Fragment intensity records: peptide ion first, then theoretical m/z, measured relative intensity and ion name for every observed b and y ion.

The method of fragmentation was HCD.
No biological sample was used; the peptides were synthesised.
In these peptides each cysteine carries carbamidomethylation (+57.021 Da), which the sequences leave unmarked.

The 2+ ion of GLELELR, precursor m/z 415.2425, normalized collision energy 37
171.113 41 b2
175.119 67 y1
288.203 100 y2
300.155 4 b3
417.246 35 y3
530.330 63 y4
659.372 84 y5

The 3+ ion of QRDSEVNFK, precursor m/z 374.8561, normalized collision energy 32
147.113 100 y1
285.167 12 b2
294.181 90 y2
400.194 19 b3
408.224 77 y3
487.226 44 b4
507.293 53 y4
616.269 64 b5
636.335 12 y5
715.337 7 b6

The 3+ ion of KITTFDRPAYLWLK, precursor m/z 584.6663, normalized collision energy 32
147.113 40 y1
242.186 13 b2
260.197 29 y2
343.234 1 b3
431.743 1 b7(2+)
445.760 1 y7(2+)
446.276 13 y3
515.788 1 b9(2+)
523.811 11 y8(2+)
559.360 5 y4
581.324 2 y9(2+)
597.319 9 b10(2+)
653.861 18 b11(2+)
654.859 8 y10(2+)
705.382 15 y11(2+)
706.377 5 b6
722.424 2 y5
746.901 11 b12(2+)
755.906 100 y12(2+)
803.443 6 b13(2+)
812.448 42 y13(2+)
890.513 6 y7
1046.615 1 y8
1161.641 1 y9
1193.631 1 b10
1306.715 5 b11
1308.710 2 y10

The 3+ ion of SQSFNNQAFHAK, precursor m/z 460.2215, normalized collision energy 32
147.113 26 y1
216.098 96 b2
218.150 40 y2
287.161 4 y5(2+)
303.130 18 b3
351.190 3 y6(2+)
355.209 67 y3
408.212 5 y7(2+)
450.198 5 b4
502.277 72 y4
538.767 7 y9(2+)
564.241 11 b5
573.314 100 y5
582.283 17 y10(2+)
678.284 5 b6
701.373 24 y6
815.416 33 y7
929.459 45 y8
1076.527 2 y9

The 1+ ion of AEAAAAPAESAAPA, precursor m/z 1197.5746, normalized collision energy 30
187.108 22 y2
201.087 10 b2
258.145 4 y3
272.124 38 b3
343.161 40 b4
414.198 98 b5
485.235 100 b6
582.288 24 b7
653.325 14 b8
713.346 46 y8
782.368 18 b9
784.384 6 y9
869.400 42 b10
940.437 36 b11
1011.474 16 b12

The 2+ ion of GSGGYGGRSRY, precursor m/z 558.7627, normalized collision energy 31
145.061 19 b2
182.081 7 y1
202.082 4 b3
259.104 26 b4
338.182 7 y2
348.183 7 y6(2+)
422.167 15 b5
425.214 19 y3
429.714 4 y7(2+)
468.226 100 b10(2+)
486.736 19 y9(2+)
530.252 11 y10(2+)
692.311 11 b8
695.358 7 y6
779.343 7 b9

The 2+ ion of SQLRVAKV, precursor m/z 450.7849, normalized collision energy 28
118.086 11 y1
216.098 40 b2
246.181 20 y2
292.679 1 b5(2+)
317.218 4 y3
328.198 3 b6(2+)
329.182 2 b3
343.240 1 y6(2+)
392.245 16 b7(2+)
407.269 6 y7(2+)
416.287 2 y4
485.283 11 b4
572.388 10 y5
584.352 17 b5
655.389 100 b6
685.472 38 y6
783.484 35 b7

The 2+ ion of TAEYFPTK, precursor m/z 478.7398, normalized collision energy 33
147.113 18 y1
173.092 39 b2
248.160 12 y2
302.135 6 b3
345.213 100 y3
492.282 23 y4
655.345 17 y5
784.388 27 y6
855.425 10 y7

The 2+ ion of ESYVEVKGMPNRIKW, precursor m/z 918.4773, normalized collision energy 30
205.097 3 y1
217.082 7 b2
333.192 12 y2
380.145 35 b3
479.214 26 b4
565.319 7 y9(2+)
602.377 3 y4
608.256 30 b5
614.853 11 y10(2+)
679.374 8 y11(2+)
707.325 11 b6
728.908 16 y12(2+)
752.385 4 b13(2+)
810.440 16 y13(2+)
813.473 58 y6
816.432 59 b14(2+)
853.956 13 y14(2+)
892.441 10 b8
944.513 12 y7
1001.535 100 y8
1023.482 13 b9
1129.630 67 y9
1228.698 27 y10
1357.741 30 y11
1456.809 6 y12
1503.762 5 b13

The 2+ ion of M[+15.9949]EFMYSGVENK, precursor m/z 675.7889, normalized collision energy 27
147.113 8 y1
261.156 30 y2
277.085 80 b2
390.198 23 y3
398.695 1 y7(2+)
424.154 100 b3
489.267 4 y4
537.750 2 y9(2+)
546.288 26 y5
555.194 17 b4
633.320 69 y6
718.258 5 b5
796.384 92 y7
805.290 1 b6
862.311 1 b7
927.424 81 y8
961.379 4 b8
1074.492 85 y9
1090.422 2 b9
1203.535 11 y10